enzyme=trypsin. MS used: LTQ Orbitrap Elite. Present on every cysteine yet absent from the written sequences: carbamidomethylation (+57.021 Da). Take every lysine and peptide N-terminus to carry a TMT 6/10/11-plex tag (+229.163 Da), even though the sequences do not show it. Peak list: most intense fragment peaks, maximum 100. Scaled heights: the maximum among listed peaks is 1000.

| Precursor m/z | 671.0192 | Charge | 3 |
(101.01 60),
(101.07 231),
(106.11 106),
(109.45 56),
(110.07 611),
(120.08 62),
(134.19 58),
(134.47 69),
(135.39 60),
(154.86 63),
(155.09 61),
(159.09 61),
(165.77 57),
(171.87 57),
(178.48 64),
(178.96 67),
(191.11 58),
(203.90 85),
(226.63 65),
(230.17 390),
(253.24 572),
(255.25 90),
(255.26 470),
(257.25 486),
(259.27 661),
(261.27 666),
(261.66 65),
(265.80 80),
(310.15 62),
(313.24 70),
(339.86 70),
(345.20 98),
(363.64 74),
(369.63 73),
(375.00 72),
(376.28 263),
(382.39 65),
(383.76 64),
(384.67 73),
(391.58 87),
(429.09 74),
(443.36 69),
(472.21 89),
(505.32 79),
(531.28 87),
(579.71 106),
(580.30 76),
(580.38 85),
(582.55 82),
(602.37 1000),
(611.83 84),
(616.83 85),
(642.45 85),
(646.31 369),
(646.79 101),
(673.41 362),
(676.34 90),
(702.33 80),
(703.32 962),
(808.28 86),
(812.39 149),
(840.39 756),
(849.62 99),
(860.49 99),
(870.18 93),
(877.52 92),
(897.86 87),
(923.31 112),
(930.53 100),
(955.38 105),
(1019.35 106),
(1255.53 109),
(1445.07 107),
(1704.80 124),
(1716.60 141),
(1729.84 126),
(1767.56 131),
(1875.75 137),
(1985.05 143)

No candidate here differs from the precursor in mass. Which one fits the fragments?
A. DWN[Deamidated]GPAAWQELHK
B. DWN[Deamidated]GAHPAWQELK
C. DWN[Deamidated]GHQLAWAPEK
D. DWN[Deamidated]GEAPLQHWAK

C, which is DWN[Deamidated]GHQLAWAPEK. Tally of matched b and y ions: 5 for A, 5 for B, 10 for C and 5 for D.

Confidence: near certain, 99%
Matched peaks: 101.07 [imm(Q)], 110.07 [imm(H)], 159.09 [imm(W)], 230.17 [whole tag], 345.20 [b1], 376.28 [y1], 505.32 [y2], 531.28 [b2], 602.37 [y3], 646.31 [b3], 673.41 [y4], 703.32 [b4], 812.39 [a5], 840.39 [b5], 930.53 [y6]